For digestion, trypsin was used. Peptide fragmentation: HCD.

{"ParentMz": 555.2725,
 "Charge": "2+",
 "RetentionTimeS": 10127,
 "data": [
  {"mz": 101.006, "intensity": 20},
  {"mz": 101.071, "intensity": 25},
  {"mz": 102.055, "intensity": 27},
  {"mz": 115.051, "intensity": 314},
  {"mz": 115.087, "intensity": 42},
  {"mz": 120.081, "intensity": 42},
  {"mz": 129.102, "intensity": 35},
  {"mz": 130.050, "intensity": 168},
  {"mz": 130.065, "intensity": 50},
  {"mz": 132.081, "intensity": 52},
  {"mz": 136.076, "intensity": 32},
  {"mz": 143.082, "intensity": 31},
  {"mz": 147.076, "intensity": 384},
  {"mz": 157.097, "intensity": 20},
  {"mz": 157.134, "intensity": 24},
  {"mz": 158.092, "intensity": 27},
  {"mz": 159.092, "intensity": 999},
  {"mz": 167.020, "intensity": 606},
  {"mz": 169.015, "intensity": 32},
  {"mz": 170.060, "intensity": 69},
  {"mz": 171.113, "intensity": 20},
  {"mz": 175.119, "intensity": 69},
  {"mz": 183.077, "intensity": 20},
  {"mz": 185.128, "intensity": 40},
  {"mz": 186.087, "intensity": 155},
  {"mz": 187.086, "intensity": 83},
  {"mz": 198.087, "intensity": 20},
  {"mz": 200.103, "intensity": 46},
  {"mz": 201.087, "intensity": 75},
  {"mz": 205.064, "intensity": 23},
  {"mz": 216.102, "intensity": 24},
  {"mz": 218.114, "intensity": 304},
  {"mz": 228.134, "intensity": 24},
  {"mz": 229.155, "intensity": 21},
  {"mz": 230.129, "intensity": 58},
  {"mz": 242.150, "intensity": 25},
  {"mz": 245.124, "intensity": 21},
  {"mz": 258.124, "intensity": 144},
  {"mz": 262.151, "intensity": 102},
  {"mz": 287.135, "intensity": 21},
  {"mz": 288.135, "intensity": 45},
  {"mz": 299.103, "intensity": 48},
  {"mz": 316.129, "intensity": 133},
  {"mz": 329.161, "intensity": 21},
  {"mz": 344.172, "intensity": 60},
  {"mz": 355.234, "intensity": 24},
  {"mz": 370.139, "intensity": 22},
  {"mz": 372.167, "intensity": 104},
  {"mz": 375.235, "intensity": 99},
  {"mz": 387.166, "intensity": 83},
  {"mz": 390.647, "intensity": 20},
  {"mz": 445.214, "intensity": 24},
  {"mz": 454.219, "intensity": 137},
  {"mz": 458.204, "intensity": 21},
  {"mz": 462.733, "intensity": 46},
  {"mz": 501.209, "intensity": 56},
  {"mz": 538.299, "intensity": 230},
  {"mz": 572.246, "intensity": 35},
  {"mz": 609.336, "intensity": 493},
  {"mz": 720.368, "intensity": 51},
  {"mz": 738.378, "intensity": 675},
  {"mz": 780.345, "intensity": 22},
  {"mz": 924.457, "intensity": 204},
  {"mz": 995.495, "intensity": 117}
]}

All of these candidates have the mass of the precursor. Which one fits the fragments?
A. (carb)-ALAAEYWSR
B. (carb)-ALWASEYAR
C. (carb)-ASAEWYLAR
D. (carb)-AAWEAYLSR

Result: D, (carb)-AAWEAYLSR.

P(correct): 0.99
What each peak is: immonium W = 159.092, y6+ = 738.378, y5+ = 609.336, b1+ = 115.051, y4+ = 538.299, y7+ = 924.457, b2+ = 186.087, internal AW = 258.124, y7-NH3++ = 454.219, internal WE = 316.129, y8+ = 995.495, b3+ = 372.167, y2+ = 262.151, y3+ = 375.235, internal AWE = 387.166, internal EA = 201.087, y1+ = 175.119, a3+ = 344.172, internal AW-CO = 230.129, b4+ = 501.209, y6-H2O+ = 720.368, y7++ = 462.733, internal WE-CO = 288.135, b5+ = 572.246, immonium Y = 136.076, immonium E = 102.055, a2+ = 158.092, internal AWEA = 458.204, y2-NH3+ = 245.124, internal EA-H2O = 183.077